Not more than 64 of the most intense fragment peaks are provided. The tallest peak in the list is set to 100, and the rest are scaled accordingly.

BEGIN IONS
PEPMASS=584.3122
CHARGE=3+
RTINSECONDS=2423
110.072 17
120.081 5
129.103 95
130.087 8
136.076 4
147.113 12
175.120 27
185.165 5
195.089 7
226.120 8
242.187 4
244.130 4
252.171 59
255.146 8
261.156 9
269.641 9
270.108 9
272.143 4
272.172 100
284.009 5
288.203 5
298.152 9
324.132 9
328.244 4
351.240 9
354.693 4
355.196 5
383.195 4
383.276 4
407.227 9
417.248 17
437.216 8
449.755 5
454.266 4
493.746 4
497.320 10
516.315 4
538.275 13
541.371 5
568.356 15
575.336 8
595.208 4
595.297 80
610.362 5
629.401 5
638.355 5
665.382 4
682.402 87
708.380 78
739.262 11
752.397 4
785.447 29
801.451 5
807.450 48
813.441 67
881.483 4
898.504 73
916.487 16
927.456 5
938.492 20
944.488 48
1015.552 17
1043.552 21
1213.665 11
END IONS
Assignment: RLINANMMVLGHEPR (confident, 99%)
PTMs: none; Elemental formula: C74H127N25O20S2; Calculated mass: 1749.9131 Da; Matched intensity: 65%; Bond coverage: 11 of 14; Protein: 26S proteasome non-ATPase regulatory subunit 14 (PSMD14, O00487); Organism: Homo sapiens
Peaks accounted for: 110.07 H immonium | 175.12 y1 | 195.09 internal GH | 255.15 y2-NH3 | 269.64 y4^2 | 272.17 y2 | 298.15 y5^2 | 324.13 internal GHE | 354.69 y6^2 | 383.28 b3 | 407.23 b7^2 | 437.22 internal LGHE | 497.32 b4 | 538.28 y4 | 568.36 b5 | 595.30 y5 | 682.40 b6 | 708.38 y6 | 785.45 a7 | 807.45 y7 | 813.44 b7 | 916.49 a8 | 927.46 b8-NH3 | 938.49 y8 | 944.49 b8 | 1015.55 a9 | 1043.55 b9 | 1213.67 b11

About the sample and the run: The sample is from Homo sapiens. Fragmentation technique: HCD.